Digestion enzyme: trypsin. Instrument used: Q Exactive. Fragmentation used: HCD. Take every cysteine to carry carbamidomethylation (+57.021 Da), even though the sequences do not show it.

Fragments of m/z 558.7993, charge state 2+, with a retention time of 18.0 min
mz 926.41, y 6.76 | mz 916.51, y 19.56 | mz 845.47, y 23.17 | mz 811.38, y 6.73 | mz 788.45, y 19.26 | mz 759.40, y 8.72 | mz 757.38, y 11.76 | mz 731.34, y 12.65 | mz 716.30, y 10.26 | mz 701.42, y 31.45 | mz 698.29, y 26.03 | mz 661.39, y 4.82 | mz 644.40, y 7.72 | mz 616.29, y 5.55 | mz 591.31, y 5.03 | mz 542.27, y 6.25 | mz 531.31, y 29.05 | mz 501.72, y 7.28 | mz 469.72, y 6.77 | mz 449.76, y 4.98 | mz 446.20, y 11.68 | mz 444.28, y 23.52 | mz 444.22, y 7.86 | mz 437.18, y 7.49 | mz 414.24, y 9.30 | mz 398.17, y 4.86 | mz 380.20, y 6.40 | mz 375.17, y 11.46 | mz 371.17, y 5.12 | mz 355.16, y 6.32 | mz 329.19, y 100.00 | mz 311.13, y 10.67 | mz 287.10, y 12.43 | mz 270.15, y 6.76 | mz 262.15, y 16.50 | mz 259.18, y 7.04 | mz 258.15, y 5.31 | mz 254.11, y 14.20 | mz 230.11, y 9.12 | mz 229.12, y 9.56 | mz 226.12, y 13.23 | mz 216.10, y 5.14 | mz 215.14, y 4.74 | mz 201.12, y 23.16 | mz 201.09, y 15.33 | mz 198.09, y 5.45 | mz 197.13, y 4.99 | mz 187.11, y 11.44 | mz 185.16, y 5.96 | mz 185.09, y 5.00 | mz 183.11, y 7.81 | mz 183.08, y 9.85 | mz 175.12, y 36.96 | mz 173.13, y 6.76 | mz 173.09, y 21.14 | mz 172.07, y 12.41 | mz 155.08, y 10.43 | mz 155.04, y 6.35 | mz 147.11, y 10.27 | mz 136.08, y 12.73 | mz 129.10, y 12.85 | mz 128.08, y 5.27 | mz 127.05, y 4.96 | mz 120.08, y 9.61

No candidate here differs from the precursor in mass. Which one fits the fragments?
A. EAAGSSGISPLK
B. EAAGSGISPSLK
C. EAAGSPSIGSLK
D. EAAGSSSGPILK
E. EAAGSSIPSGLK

EAAGSGISPSLK, option B.

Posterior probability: 0.99
Labelled peaks:
* 129.10 = y1-H2O+
* 147.11 = y1+
* 173.09 = a2+
* 183.08 = b2-H2O+
* 198.09 = int AGS-H2O
* 201.09 = b2+
* 216.10 = int AGS
* 254.11 = b3-H2O+
* 258.15 = int SGI
* 311.13 = b4-H2O+
* 398.17 = b5-H2O+
* 414.24 = y9-H2O++
* 444.28 = y4+
* 449.76 = y10-H2O++
* 531.31 = y5+
* 644.40 = y6+
* 701.42 = y7+
* 788.45 = y8+
* 845.47 = y9+
* 916.51 = y10+